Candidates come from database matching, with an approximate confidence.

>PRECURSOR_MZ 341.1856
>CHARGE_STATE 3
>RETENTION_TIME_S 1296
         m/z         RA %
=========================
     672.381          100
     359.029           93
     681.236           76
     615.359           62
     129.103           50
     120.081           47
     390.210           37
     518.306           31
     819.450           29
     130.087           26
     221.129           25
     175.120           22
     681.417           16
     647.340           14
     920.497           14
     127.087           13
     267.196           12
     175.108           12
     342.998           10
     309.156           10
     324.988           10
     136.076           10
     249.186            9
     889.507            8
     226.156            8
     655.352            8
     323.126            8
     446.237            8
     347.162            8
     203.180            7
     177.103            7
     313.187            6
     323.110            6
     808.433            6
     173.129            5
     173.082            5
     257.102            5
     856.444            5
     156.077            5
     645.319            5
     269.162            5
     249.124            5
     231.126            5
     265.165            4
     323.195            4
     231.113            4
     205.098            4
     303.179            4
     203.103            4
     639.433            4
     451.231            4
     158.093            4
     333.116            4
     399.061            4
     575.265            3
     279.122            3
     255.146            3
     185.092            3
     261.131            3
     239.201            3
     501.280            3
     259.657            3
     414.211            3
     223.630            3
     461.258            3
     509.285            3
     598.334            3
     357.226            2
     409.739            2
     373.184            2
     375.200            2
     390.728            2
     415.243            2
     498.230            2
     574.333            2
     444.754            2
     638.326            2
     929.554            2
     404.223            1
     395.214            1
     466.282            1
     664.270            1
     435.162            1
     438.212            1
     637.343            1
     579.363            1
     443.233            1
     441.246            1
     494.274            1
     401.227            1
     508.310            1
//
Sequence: TTFGPKSQR, 0.99
Monoisotopic mass: 1020.5352 Da
Backbone bonds with an ion: 8 of 8
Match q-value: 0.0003
Protein's organism: Homo sapiens
Measured neutral mass: 1020.535 Da
Fragment annotation:
* 175.120 = y1
* 303.179 = y2
* 390.210 = y3
* 518.306 = y4
* 259.657 = y4++
* 615.359 = y5
* 672.381 = y6
* 819.450 = y7
* 920.497 = y8
* 203.103 = b2
* 158.093 = y1-NH3
* 373.184 = y3-NH3
* 501.280 = y4-NH3
* 598.334 = y5-NH3
* 655.352 = y6-NH3
* 401.227 = y7-H2O++
* 185.092 = b2-H2O
* 175.108 = a2
* 313.187 = internal-PKS
* 441.246 = internal-PKSQ
* 120.081 = immonium F

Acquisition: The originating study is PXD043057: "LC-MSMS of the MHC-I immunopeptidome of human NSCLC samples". organism=Homo sapiens. The peptides were measured without protease digestion. Measured on orbitrap.